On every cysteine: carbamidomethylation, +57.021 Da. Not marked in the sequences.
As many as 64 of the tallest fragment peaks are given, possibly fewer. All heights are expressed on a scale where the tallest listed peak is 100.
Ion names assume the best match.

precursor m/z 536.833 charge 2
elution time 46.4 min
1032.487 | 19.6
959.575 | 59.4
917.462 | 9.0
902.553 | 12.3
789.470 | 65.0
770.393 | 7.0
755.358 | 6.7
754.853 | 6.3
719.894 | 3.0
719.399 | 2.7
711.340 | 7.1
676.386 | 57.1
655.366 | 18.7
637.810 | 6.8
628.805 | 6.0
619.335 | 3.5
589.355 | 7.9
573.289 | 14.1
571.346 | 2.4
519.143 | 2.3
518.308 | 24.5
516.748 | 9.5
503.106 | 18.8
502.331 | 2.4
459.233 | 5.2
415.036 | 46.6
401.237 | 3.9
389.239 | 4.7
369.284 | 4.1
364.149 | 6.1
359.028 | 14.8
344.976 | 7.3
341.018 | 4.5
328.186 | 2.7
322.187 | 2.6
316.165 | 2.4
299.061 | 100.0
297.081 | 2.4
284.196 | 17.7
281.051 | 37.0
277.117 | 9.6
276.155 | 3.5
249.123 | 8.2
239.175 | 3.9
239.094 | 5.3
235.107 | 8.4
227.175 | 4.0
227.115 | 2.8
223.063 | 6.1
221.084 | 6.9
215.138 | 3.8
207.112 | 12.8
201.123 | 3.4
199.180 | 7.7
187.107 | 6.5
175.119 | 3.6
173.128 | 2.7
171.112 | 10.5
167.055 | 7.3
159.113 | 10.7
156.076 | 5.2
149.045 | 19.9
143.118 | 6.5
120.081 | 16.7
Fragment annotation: 276.155 y(2) +EK, 389.239 y(3) +L, 589.355 y(5) +SL, 676.386 y(6) +S, 789.470 y(7) +I, 902.553 y(8) +I, 959.575 y(9) +G, 171.112 b(2) +IG, 284.196 b(3) +I, 571.346 b(6) +ISS, 143.118 a(2), 401.237 int(IISS)
Top candidate: IGIISSLLEK, 99%
Modified residues: none; Monoisotopic mass: 1071.6540 Da; Bond coverage: 8 of 9

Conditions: Digestion protease: trypsin. Instrument: LTQ Orbitrap Elite; fragmentation: HCD.